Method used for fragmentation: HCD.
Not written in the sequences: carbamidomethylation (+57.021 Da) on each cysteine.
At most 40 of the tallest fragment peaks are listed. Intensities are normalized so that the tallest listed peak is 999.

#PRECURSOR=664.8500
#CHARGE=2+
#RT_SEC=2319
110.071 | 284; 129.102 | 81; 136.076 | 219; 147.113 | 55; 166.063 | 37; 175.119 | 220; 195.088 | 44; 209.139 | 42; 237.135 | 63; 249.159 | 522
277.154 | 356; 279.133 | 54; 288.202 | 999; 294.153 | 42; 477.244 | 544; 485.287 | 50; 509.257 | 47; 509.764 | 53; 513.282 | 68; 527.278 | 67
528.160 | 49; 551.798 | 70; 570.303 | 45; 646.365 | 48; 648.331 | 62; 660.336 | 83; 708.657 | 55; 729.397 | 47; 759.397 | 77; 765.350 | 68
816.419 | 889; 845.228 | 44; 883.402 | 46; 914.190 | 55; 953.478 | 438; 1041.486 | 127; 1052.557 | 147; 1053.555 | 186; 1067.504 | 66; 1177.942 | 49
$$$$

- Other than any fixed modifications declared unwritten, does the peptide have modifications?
  Nope.

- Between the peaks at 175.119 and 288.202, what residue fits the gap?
  Taking the difference yields 113.083, in agreement with leucine or isoleucine (L/I), residue mass 113.084.

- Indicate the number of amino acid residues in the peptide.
  Residues: 11.

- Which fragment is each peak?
  110.071 imm. H, 136.076 imm. Y, 175.119 y1, 195.088 int(HG), 209.139 int(VH-CO), 237.135 int(VH), 249.159 a2, 277.154 b2, 288.202 y2, 477.244 y8(2+), 485.287 a4, 513.282 b4, 570.303 b5, 660.336 y5, 759.397 y6, 816.419 y7, 953.478 y8, 1041.486 b9, 1052.557 y9, 1053.555 y9 isotope

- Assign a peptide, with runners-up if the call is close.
  YIVHGVQEDLR (prob. 99%)

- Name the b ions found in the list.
  b2, b4, b5 and b9.

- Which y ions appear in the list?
  y1, y2, y5, y6, y7, y8 and y9.

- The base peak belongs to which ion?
  The signal at m/z 288.202 corresponds to y2, namely the last 2 residues (LR), charge 1+.